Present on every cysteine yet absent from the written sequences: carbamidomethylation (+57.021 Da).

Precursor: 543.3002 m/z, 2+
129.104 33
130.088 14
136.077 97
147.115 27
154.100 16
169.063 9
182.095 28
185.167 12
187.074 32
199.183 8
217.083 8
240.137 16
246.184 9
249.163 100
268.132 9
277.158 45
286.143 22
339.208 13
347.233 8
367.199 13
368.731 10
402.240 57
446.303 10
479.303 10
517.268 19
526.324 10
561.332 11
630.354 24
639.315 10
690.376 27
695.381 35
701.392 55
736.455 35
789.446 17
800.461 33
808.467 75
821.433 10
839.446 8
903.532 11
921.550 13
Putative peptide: EGVVAIDPTGK - good, 90%
PTMs: none
Formula: C47H80N12O17
Precursor mass error: +8.7 ppm
Share of listed intensity explained: 35%
Backbone bonds with an ion: 7 of 10
Protein: YlxR family protein (RAK27_05620, A0AAW9JRI5)
Location: 31-41
Observed mass: 1084.586 Da
Fragment annotation:
402.240,y4
701.392,y7
800.461,y8
129.104,y1-H2O
187.074,b2
147.115,y1
630.354,y6
286.143,b3
517.268,y5
130.088,y1-NH3
367.199,b4-H2O
268.132,b3-H2O
169.063,b2-H2O
Further peaks fit a co-eluting peptide: YLLSEGFKK/2 at m/z 542.81, with b2 277.158, y4 479.303, y6 695.381, y7 808.467, y8 921.550

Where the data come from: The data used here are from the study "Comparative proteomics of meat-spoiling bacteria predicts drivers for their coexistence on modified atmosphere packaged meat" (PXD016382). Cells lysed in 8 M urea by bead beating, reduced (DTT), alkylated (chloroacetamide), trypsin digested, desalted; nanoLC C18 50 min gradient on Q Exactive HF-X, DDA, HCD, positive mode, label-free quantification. Recorded for this sample: material: bacterial cells; medium: meat simulation medium; time: exponential growth phase. Digestion of the proteins employed trypsin. MS2 spectra: HCD, acquired on Q Exactive HF-X.